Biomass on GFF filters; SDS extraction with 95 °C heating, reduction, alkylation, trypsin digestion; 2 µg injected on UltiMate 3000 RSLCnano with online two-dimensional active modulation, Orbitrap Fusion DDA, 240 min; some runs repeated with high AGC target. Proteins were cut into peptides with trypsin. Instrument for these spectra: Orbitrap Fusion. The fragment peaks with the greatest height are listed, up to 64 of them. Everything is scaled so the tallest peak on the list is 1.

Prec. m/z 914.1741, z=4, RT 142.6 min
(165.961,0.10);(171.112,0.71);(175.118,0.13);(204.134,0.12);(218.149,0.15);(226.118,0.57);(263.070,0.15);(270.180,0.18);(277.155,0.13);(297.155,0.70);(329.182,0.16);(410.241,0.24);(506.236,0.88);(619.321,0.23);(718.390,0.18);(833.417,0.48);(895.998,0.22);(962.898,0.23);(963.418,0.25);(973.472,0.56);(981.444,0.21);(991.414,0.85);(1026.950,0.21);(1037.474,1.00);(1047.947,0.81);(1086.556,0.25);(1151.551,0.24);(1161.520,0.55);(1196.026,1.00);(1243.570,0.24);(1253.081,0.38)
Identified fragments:
- 218.149: y2 +AK
- 506.236: y4 +C[Carbamidomethyl]Q
- 619.321: y5 +I
- 718.390: y6 +V
- 833.417: y7 +D
- 1037.474: y9 +GM[Oxidation]
- 171.112: b2 +AV
- 270.180: b3 +V
- 991.414: b17++
- 1047.947: b18++ +I
- 1196.026: b21++ +PQA
- 329.182: y3-NH3
- 963.418: y8-NH3
- 973.472: y9-CH4SO
- 1086.556: y10-CH4SO
- 1243.570: b22-H2O++
- 226.118: internal PQ
- 263.070: internal M[Oxidation]D
- 297.155: internal PQA
- 410.241: internal IPQA
Likeliest peptide: AVVDC[Carbamidomethyl]GFEHPSEVQHEC[Carbamidomethyl]IPQAILGM[Oxidation]DVIC[Carbamidomethyl]QAK 0.90
PTMs: carbamidomethylation on C5, carbamidomethylation on C17, oxidation on M25 and carbamidomethylation on C29
Error: -3.0 ppm
Explained intensity: 79%
Bonds covered: 11 of 31
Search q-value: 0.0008
Neutral mass: 3652.667 Da
Order not fixed by the main ion series: A1-V2, D4-C17, P19-A21, G24-M25, C29-Q30, A31-K32